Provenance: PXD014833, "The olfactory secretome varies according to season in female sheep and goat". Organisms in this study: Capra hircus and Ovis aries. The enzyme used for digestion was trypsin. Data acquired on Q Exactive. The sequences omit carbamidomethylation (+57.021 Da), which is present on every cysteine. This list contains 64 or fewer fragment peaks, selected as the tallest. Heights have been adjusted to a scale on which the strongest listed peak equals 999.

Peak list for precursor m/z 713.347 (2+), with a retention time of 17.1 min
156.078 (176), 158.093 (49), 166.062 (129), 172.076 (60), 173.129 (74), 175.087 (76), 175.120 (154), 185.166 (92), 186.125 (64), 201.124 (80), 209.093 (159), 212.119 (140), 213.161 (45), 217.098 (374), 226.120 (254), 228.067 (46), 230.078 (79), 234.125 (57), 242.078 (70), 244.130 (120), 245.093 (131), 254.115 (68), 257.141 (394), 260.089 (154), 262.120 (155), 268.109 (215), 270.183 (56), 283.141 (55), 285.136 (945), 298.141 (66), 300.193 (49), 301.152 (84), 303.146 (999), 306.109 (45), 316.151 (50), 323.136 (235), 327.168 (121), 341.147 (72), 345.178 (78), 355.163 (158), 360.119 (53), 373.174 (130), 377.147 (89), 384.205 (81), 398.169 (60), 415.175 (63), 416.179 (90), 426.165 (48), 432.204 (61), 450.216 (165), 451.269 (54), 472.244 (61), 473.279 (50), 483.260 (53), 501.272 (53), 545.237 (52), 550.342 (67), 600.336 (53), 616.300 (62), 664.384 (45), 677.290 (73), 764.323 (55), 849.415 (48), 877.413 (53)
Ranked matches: {"FNDKGDSLVFHF": "99%"}
Modifications: none; Share of listed intensity explained: 46%; Bond coverage: 7 of 11; Cleavage: one end was not made by the enzyme; Order not fixed by the main ion series: F1-N2, K4-D6, H11-F12
Marked peaks: 303.146 -> y(2) | 450.216 -> y(3) | 262.120 -> b(2) | 377.147 -> b(3) | 677.290 -> b(6) | 764.323 -> b(7) | 877.413 -> b(8) | 285.136 -> y(2)-H2O | 432.204 -> y(3)-H2O | 245.093 -> b(2)-NH3 | 360.119 -> b(3)-NH3 | 545.237 -> b(5)-NH3 | 234.125 -> a(2) | 849.415 -> a(8) | 242.078 -> internal-GDS-H2O | 260.089 -> internal-GDS | 298.141 -> internal-DSL-H2O | 300.193 -> internal-SLV | 301.152 -> internal-DKG | 316.151 -> internal-DSL | 373.174 -> internal-GDSL | 384.205 -> internal-VFH | 416.179 -> internal-DKGD